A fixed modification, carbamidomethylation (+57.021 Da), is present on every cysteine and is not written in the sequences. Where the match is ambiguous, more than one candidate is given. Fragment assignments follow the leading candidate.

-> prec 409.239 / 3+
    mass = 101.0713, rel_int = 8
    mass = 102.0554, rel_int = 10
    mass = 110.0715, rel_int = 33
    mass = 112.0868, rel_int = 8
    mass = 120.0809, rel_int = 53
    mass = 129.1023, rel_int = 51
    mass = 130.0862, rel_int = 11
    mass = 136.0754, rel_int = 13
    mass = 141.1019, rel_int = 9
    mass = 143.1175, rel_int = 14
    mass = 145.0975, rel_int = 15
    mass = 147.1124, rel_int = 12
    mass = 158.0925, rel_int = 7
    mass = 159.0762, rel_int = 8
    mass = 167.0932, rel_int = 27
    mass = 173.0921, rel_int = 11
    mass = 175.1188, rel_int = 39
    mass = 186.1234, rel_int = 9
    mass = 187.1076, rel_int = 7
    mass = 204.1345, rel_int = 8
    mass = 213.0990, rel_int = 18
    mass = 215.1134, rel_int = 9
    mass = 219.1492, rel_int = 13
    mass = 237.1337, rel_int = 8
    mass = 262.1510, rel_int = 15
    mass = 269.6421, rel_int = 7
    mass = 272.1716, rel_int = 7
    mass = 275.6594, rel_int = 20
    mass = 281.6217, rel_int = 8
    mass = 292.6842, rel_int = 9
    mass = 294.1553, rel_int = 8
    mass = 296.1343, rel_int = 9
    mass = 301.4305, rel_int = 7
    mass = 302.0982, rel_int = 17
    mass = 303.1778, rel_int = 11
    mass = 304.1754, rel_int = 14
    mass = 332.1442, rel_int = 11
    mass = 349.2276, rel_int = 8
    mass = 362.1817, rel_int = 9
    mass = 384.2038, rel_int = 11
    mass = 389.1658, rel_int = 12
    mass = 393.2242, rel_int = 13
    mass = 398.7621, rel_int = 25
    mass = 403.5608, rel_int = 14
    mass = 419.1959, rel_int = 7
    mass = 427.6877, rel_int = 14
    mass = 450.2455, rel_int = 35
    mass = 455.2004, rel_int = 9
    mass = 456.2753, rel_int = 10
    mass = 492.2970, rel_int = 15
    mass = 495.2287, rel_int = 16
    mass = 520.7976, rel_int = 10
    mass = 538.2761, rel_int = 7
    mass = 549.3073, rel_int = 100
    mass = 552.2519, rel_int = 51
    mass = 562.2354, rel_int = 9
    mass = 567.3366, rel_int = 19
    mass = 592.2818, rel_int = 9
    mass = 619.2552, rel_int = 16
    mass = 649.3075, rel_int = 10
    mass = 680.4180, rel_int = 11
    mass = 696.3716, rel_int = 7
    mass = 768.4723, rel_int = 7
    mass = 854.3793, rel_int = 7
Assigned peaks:
549.3073: y10++
175.1188: y1
398.7621: y7++
567.3366: y5-NH3
302.0982: internal GED
403.5608: precursor-NH3+++
680.4180: y6-NH3
102.0554: immonium E
456.2753: y8++
520.7976: y9++
292.6842: y5++
186.1234: b2
112.0868: immonium R-NH3
349.2276: y6++
158.0925: y1-NH3
Candidate peptides:
1. KGEDVLGPVRR, 0.99
Mods: none
Chemical formula: C52H92N18O16
Backbone bonds with an ion: 7 of 10
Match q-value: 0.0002
Residues the ladder does not order: G7-R10

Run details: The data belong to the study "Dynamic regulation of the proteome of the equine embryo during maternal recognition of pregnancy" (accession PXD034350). The sample originates from Equus caballus. Conditions of this sample: material: embryo (conceptus). The proteins had been digested by trypsin. The instrument in this experiment was Q Exactive HF; ions were fragmented by HCD.